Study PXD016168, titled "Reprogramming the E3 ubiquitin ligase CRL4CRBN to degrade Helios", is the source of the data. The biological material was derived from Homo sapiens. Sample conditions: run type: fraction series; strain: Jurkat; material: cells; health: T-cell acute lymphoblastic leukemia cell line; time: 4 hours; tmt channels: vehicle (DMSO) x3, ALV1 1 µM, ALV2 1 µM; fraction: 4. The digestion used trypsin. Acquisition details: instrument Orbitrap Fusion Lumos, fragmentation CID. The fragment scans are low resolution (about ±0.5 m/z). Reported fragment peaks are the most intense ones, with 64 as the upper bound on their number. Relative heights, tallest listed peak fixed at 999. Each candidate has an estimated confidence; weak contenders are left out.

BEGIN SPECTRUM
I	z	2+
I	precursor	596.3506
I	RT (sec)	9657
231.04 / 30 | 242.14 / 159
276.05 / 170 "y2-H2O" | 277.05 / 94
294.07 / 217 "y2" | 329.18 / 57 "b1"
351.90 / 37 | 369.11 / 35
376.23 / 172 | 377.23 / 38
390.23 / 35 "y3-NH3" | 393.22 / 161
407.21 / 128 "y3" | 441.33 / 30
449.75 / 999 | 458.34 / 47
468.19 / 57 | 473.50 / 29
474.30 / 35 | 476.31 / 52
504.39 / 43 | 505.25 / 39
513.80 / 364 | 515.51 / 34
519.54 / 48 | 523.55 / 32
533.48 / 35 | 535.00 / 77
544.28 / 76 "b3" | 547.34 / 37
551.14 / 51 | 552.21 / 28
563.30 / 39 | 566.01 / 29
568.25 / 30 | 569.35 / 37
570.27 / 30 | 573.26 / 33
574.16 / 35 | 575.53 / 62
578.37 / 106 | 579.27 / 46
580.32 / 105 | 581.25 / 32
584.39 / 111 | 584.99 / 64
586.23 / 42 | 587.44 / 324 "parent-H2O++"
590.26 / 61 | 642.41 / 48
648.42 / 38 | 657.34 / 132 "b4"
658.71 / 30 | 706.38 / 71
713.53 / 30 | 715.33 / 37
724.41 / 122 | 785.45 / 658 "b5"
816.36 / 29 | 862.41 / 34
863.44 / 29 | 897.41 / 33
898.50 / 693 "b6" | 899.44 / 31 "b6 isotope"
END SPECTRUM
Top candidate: [TMT6plex]-VSQLQIQF, 99%
Formula: C52[13C]4H91N12[15N]O15; Precursor error: +0.4 ppm; Explained intensity: 38%; Backbone bonds with an ion: 5 of 7; Protein: Nuclear receptor 2C2-associated protein (NR2C2AP, Q86WQ0); Protein positions: 59-66; Observed mass: 1190.687 Da; Cleavage: one end was not made by the enzyme